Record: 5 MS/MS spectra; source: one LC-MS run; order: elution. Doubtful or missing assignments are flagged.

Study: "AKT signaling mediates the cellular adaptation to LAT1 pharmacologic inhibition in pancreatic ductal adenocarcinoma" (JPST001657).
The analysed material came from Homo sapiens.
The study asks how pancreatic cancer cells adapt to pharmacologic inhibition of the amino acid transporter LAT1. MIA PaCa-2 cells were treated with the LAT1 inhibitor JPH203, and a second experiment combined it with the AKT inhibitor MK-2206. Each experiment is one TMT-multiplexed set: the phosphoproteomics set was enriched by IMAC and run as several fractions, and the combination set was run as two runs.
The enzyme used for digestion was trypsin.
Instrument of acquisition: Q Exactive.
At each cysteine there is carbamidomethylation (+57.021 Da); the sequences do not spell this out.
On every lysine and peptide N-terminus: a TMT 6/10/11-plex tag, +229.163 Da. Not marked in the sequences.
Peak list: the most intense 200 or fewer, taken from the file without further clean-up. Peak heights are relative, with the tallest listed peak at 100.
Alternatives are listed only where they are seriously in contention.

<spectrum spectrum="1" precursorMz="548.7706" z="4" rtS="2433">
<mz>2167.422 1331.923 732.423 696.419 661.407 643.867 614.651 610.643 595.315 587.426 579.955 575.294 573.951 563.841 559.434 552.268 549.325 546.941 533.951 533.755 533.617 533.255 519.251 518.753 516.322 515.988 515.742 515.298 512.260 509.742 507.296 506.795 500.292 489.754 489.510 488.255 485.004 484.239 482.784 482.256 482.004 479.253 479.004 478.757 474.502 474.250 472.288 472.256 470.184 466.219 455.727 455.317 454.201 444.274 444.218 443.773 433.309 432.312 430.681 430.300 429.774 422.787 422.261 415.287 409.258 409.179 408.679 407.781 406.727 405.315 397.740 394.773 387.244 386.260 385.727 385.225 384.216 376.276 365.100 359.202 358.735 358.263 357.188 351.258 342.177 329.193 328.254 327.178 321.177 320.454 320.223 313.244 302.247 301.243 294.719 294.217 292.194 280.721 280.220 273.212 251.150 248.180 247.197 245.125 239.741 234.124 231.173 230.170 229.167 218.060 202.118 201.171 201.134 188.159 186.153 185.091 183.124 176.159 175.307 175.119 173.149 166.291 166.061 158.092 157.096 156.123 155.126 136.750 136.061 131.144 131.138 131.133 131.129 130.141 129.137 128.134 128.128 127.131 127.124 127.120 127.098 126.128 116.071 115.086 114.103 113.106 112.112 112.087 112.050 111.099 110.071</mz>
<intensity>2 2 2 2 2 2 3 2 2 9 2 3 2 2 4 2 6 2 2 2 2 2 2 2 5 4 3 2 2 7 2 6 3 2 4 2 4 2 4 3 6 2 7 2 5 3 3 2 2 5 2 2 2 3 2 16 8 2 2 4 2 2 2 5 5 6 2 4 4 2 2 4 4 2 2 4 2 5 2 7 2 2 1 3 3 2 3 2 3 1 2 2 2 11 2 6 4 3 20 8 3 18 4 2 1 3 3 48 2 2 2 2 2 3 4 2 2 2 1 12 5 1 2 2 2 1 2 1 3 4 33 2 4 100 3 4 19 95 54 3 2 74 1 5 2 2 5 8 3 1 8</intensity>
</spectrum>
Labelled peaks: no assignments
Peptide call: none found

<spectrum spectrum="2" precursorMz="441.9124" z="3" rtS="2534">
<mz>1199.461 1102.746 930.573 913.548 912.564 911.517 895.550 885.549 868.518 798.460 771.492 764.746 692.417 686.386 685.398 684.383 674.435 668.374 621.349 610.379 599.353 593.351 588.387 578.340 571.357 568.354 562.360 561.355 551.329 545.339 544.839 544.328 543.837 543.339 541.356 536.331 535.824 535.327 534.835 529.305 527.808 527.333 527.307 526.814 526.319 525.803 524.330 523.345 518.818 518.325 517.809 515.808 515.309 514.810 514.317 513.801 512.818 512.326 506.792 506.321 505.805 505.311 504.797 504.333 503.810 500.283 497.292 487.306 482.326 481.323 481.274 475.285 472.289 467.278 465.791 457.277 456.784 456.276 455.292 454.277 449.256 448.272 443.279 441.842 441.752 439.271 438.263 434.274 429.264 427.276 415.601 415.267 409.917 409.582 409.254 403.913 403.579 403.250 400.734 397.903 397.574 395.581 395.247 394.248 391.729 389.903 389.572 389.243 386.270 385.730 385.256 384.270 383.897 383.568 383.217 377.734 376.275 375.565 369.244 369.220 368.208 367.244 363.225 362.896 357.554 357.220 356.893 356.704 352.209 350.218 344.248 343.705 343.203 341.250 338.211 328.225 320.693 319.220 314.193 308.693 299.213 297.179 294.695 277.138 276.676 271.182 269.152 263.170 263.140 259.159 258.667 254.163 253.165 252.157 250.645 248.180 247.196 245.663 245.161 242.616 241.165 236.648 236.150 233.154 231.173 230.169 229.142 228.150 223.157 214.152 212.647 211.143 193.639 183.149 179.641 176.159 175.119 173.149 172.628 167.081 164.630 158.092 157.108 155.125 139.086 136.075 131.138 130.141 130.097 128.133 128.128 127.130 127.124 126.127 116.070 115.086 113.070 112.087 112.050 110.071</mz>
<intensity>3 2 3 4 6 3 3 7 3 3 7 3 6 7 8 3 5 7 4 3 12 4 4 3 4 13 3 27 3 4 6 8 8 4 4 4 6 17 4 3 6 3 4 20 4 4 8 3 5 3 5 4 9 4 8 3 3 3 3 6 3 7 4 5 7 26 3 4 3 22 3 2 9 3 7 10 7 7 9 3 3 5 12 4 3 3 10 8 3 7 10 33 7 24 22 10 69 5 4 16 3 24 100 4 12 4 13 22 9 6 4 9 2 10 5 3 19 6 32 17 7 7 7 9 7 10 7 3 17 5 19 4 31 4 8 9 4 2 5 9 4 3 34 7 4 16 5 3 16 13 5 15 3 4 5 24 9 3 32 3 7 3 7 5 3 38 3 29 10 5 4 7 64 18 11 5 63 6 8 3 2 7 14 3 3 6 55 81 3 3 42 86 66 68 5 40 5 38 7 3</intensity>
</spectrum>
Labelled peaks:
175.119 → y1+
541.356 → y4+
271.182 → y4++
386.270 → b1+
193.639 → b1++
259.159 → b2++
308.693 → b3++
157.108 → y1-H2O+
158.092 → y1-NH3+
314.193 → y2-NH3+
427.276 → y3-NH3+
523.345 → y4-H2O+
524.330 → y4-NH3+
610.379 → y5-H3PO4+
500.283 → b2-NH3+
250.645 → b2-NH3++
599.353 → b3-NH3+
685.398 → b4-H3PO4+
343.203 → b4-H3PO4++
391.729 → b5-H3PO4++
448.272 → b6-H3PO4++
526.319 → b7-H3PO4++
588.387 → a3+
409.254 → parent-H3PO4+++
367.244 → int. PLR
112.087 → immonium R-NH3
230.169 → whole tag
126.127 → reporter ion
127.124 → reporter ion
127.130 → reporter ion
128.128 → reporter ion
128.133 → reporter ion
130.141 → reporter ion
131.138 → reporter ion
231.173 → whole tag isotope
343.705 → b4-H3PO4++ isotope
Peptide call: RMVS(+79.97)PLRR
ID confidence: 85%

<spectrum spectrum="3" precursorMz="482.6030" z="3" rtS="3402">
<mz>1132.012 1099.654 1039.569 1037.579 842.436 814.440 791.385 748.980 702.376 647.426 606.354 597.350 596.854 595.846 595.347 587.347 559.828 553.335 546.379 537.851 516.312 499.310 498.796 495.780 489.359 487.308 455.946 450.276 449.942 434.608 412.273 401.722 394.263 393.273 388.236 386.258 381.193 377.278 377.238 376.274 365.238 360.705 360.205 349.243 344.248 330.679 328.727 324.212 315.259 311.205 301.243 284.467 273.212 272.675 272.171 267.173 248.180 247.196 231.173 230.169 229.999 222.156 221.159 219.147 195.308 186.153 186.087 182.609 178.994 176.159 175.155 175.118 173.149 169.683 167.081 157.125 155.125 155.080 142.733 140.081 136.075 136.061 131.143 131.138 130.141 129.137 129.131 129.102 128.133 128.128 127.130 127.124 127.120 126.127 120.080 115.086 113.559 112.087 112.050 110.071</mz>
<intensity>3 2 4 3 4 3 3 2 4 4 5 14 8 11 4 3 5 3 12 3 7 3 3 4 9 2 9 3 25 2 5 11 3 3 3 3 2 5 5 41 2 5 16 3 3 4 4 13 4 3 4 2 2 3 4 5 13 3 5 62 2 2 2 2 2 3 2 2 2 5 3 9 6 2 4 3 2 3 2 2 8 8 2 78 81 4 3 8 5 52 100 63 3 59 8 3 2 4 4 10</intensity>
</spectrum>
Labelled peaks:
376.274 → y1+
489.359 → y2+
546.379 → y3+
377.238 → b1+
267.173 → b2++
360.205 → b4++
516.312 → b2-NH3+
587.347 → b3-NH3+
702.376 → b4-NH3+
401.722 → b5-H3PO4++
349.243 → a1+
449.942 → parent-H3PO4+++
112.087 → immonium R-NH3
120.080 → immonium F
230.169 → whole tag
126.127 → reporter ion
127.120 → reporter ion
127.124 → reporter ion
127.130 → reporter ion
128.128 → reporter ion
128.133 → reporter ion
129.131 → reporter ion
129.137 → reporter ion
130.141 → reporter ion
131.138 → reporter ion
131.143 → reporter ion
231.173 → whole tag isotope
360.705 → b4++ isotope
377.278 → y1+ isotope
450.276 → parent-H3PO4+++ isotope
Peptide call: FRADT(+79.97)GLK
ID confidence: 95%

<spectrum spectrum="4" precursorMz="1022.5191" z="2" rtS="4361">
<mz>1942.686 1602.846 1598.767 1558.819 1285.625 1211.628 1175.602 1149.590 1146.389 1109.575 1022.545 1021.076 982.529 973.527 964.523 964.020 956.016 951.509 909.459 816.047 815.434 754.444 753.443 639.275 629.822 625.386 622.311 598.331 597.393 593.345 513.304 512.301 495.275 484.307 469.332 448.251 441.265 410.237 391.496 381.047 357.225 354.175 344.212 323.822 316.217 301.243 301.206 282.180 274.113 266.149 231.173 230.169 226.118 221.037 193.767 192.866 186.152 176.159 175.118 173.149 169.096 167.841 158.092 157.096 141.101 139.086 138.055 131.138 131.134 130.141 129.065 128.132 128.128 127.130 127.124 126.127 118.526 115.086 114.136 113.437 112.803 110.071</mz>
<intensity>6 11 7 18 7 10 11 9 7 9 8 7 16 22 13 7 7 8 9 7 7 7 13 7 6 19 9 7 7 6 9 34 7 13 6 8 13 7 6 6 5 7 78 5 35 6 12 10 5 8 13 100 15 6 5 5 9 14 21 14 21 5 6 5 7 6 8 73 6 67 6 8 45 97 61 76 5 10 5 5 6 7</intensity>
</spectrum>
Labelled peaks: no assignments
Peptide call: not identified

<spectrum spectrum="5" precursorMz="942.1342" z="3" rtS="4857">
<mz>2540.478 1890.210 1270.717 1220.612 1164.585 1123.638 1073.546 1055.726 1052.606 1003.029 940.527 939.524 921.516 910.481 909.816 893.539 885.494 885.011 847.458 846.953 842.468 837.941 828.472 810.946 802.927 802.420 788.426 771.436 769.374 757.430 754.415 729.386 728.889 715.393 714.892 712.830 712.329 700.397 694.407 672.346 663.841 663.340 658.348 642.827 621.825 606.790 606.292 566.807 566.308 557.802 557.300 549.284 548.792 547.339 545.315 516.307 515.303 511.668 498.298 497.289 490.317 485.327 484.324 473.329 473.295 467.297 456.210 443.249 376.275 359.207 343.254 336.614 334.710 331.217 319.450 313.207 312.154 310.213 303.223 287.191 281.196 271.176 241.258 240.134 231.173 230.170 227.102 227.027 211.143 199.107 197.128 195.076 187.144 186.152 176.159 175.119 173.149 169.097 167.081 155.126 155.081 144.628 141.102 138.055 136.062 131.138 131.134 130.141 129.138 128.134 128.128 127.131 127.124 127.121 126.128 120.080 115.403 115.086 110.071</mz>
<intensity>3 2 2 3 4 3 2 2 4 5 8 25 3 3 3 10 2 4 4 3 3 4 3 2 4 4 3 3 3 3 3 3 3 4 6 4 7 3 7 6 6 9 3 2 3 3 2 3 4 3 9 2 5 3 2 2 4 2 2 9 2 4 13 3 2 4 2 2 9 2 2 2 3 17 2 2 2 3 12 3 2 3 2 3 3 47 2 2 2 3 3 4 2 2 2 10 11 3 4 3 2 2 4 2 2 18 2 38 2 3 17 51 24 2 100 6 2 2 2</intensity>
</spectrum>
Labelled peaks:
376.275 → y1+
490.317 → y2+
547.339 → y3+
694.407 → y4+
910.481 → y6+
1073.546 → y7+
1220.612 → y8+
846.953 → y10++
331.217 → b1+
473.295 → y2-NH3+
837.941 → y10-H2O++
497.289 → b3-H3PO4+
303.223 → a1+
120.080 → immonium F
230.170 → whole tag
126.128 → reporter ion
127.121 → reporter ion
127.124 → reporter ion
127.131 → reporter ion
128.128 → reporter ion
128.134 → reporter ion
129.138 → reporter ion
130.141 → reporter ion
131.134 → reporter ion
131.138 → reporter ion
231.173 → whole tag isotope
847.458 → y10++ isotope
Peptide call: TPS(+79.97)PEPVDKDFYSEFGNK
ID confidence: 90%